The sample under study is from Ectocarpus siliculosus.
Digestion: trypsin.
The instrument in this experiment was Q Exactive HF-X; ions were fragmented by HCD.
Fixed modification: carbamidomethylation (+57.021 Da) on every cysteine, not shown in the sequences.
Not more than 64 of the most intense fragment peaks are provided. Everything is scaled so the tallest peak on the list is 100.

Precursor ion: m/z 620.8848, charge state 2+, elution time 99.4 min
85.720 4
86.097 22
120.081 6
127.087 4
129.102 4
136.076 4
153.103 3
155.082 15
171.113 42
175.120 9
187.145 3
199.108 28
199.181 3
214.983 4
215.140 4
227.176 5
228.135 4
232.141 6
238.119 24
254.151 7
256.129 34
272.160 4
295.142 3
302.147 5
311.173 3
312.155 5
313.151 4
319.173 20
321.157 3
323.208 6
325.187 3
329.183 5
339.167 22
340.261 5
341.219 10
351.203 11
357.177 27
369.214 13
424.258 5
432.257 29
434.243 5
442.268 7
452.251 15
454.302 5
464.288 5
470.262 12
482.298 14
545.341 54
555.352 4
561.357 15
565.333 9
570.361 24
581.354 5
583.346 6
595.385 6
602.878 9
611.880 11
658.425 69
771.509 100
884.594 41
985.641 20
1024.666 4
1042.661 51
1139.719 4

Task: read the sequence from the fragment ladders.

Precursor m/z = 620.8848, charge = 2+, neutral mass = 1239.755 Da.

With water plus a proton (19.018) as the starting point, the y ladder from the C-terminus reads:
y1 175.120: +156.102 = R
y2 232.141: +57.021 = G
y3 319.173: +87.032 = S
y4 432.257: +113.084 = L/I
y5 545.341: +113.084 = L/I
y6 658.425: +113.084 = L/I
y7 771.509: +113.084 = L/I
y8 884.594: +113.085 = L/I
y9 985.641: +101.047 = T
y10 1042.661: +57.020 = G
y11 1139.719: +97.058 = P
Going from the last y ion to the whole peptide (MH+): 101.04 = T

b-ion series, N-terminus onward, starting at 1.007 (a proton):
b2 199.108: +198.101 = possibly P + T (order not shown)
b3 256.129: +57.021 = G
b4 357.177: +101.048 = T
b5 470.262: +113.085 = L/I
b6 583.346: +113.084 = L/I

TPGTILILLSGR, calculated mass 1239.755 Da, is the peptide that was matched. The masses do not tell L from I, so that choice is not read from the ladders.

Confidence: 0.99
Peak assignments: {"immonium L/I": 86.097, "int PG-CO": 127.087, "int PG": 155.082, "a2": 171.113, "y1": 175.120, "int TI-CO": 187.145, "b2": 199.108, "int IL-CO": 199.181, "int TI": 215.140, "int IL": 227.176, "a3": 228.135, "y2": 232.141, "b3-H2O": 238.119, "int GTI-H2O": 254.151, "b3": 256.129, "int GTI": 272.160, "y3-NH3": 302.147, "y3": 319.173, "a4": 329.183, "b4-H2O": 339.167, "int ILI": 340.261, "b4": 357.177, "int PGTI": 369.214, "y4": 432.257, "a5": 442.268, "b5-H2O": 452.251, "b5": 470.262, "int PGTIL": 482.298, "y5": 545.341, "a6": 555.352, "y11-H2O^2+": 561.357, "b6-H2O": 565.333, "y11^2+": 570.361, "b6": 583.346, "int PGTILI": 595.385, "parent-H2O^2+": 611.880, "y6": 658.425, "y7": 771.509, "y8": 884.594, "y9": 985.641, "y10": 1042.661, "y11": 1139.719}